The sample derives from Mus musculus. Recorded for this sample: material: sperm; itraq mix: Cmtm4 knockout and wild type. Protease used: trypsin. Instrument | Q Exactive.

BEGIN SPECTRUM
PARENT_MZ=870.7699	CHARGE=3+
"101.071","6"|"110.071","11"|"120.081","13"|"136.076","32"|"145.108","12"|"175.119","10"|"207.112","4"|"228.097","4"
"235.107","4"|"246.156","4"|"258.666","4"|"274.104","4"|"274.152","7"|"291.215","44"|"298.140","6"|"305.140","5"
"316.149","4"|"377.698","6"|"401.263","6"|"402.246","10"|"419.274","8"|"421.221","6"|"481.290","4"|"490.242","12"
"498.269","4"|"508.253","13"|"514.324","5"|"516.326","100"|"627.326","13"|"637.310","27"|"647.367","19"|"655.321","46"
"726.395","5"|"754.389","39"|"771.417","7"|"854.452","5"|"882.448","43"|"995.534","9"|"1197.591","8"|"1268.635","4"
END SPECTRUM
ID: [+144.1021]-EFSFVQLSDAYSTGSSLMPQK[+144.1021]
Probability: 99%
Close rivals: none found
Theoretical neutral mass: 2609.2927 Da
Explained intensity: 90%
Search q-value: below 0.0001
Protein match: Argininosuccinate lyase (Asl, Q91YI0)
Position in protein: 267-287
Species: Mus musculus
Observed mass: 2609.288 Da
Ion assignments: immonium Q 101.071; immonium F 120.081; immonium Y 136.076; tag ion 145.108; internal FS-CO 207.112; internal FS 235.107; a1 246.156; y3²⁺ 258.666; internal SDA 274.104; b1 274.152; y1 291.215; internal LSD-H2O 298.140; internal LSD 316.149; y2-H2O 401.263; y2-NH3 402.246; y2 419.274; b2 421.221; b3-H2O 490.242; b3 508.253; y3 516.326; a4 627.326; b4-H2O 637.310; y4 647.367; b4 655.321; a5 726.395; b5 754.389; a6 854.452; b6 882.448; b7 995.534; b9 1197.591; b10 1268.635